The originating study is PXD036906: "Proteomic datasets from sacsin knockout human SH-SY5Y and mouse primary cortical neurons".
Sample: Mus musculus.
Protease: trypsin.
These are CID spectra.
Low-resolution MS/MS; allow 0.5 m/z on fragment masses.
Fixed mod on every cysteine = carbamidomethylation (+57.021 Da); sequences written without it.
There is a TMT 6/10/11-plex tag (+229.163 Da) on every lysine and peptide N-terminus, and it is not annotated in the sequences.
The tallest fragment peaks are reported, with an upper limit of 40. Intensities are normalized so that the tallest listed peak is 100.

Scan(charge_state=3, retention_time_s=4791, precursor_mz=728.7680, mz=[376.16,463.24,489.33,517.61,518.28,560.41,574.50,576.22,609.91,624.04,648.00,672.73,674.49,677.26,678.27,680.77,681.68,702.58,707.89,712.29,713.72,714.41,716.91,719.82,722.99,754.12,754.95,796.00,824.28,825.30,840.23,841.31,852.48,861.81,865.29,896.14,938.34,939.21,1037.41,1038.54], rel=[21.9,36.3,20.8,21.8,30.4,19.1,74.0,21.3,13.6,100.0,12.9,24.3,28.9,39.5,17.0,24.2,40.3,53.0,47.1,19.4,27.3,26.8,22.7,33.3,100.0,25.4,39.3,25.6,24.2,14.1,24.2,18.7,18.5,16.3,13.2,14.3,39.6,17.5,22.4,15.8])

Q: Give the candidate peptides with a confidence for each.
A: GAGALLQHGLVNFTLSK (very strong)

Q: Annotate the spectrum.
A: 624.04 -> b11++ | 574.50 -> b10++ | 938.34 -> y6 | 677.26 -> y4 | 463.24 -> y2 | 518.28 -> b9++ | 796.00 -> b14-H2O++ | 754.12 -> b13++ | 672.73 -> y10++ | 824.28 -> y5 | 840.23 -> b7 | 680.77 -> b12++ | 1037.41 -> y7 | 376.16 -> y1 | 576.22 -> y3 | 489.33 -> b8++ | 712.29 -> b6 | 852.48 -> b15-H2O++ | 939.21 -> y6 isotope | 678.27 -> y4 isotope | 861.81 -> b15++ | 1038.54 -> y7 isotope | 825.30 -> y5 isotope

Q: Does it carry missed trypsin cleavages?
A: Missed cleavages: none.

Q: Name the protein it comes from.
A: Serine--tRNA ligase, mitochondrial (Sars2, Q9JJL8), residues 233 to 249.

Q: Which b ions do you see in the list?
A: b6, b7, b8, b9, b10, b11, b12, b13 and b15.